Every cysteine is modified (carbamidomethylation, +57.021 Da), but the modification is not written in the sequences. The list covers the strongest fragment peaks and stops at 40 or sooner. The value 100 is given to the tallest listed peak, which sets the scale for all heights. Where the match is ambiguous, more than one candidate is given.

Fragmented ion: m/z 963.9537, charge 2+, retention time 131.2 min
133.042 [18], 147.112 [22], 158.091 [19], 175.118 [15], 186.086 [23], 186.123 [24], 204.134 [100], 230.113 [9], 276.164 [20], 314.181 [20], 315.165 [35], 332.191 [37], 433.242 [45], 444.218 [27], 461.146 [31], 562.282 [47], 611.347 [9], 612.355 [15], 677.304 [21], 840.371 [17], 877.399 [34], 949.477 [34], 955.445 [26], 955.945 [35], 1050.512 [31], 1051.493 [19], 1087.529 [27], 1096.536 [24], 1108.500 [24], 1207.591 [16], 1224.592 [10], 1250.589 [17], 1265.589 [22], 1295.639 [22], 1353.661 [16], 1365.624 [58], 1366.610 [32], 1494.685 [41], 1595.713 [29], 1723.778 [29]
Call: no reliable match
Precursor neutral mass: 1925.893 Da

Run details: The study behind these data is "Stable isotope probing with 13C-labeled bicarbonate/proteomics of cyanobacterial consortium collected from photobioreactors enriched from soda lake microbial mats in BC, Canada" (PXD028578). Stable isotope probing with 13C-bicarbonate combined with metaproteomics was used to follow carbon transfer from the cyanobacterium Candidatus Phormidium alkaliphilum to heterotrophic members of an alkaliphilic soda-lake consortium. Cultures from a stirred photobioreactor received 2% 13C bicarbonate under a 16:8 h light:dark cycle. Samples were taken initially and at the end of each day and night over two days. Sample details: organism: cyanobacterial consortium (Candidatus Phormidium alkaliphilum with heterotrophic bacteria); material: cell pellet; treatment: 13C-bicarbonate (2% 13C); setting: stirred photobioreactor, 16:8 h light:dark. Digestion of the proteins employed trypsin. How were the spectra acquired? On Q Exactive, using HCD.